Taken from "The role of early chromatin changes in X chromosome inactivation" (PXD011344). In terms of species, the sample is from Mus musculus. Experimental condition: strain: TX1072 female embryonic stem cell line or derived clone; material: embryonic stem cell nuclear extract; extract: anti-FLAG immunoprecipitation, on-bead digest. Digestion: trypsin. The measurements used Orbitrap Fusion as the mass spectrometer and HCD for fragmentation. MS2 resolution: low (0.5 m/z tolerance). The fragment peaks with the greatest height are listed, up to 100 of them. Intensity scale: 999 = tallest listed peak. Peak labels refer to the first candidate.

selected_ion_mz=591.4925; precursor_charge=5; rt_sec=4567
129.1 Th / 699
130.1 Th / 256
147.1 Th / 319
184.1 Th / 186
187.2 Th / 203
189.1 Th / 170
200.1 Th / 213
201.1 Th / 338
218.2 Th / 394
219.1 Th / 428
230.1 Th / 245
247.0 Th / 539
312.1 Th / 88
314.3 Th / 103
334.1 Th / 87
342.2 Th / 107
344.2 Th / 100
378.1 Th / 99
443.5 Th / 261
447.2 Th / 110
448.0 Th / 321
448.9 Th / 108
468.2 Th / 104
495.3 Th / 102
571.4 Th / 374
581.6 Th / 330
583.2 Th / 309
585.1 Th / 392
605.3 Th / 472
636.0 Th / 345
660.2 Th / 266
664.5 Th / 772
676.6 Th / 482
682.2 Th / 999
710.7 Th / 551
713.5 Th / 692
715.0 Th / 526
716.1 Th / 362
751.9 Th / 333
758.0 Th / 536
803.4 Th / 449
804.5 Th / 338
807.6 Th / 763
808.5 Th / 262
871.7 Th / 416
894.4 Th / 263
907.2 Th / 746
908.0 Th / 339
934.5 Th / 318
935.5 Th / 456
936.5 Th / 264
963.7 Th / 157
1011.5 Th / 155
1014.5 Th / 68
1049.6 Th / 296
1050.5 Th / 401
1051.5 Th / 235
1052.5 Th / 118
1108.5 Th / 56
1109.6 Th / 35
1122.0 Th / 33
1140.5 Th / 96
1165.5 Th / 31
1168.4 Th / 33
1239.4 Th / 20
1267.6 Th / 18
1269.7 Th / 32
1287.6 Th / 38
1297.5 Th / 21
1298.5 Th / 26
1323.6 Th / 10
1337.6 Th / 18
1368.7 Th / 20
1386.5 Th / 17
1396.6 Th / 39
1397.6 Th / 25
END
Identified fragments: y1-H2O = 129.1 | y1 = 147.1 | y2-H2O = 200.1 | y2 = 218.2 | b2 = 230.1 | y14+++ = 581.6 | y15+++ or b16+++ = 605.3 | y10++ = 636.0 | y17+++ = 676.6 | y18+++ = 715.0 | y12++ = 758.0 | y13++ = 807.6 | y14++ = 871.7 | y15++ or b16++ = 907.2 | y16++ = 963.7 | b9-NH3 = 1011.5 | b21++ = 1239.4
Likeliest peptide: NDANRLQDTIAKVEDEYRAFQEEAK (confident)
PTMs: none
Calculated monoisotopic mass: 2952.4213 Da
Matched intensity: 34%
Bonds covered: 11 of 24
Protein: Cytospin-A (Specc1l, Q2KN98)
Protein positions: 636-660
Species: Mus musculus
Order taken from the database: N1-D2, A3-Q7, I10-A11, E14-D15, E16-Q21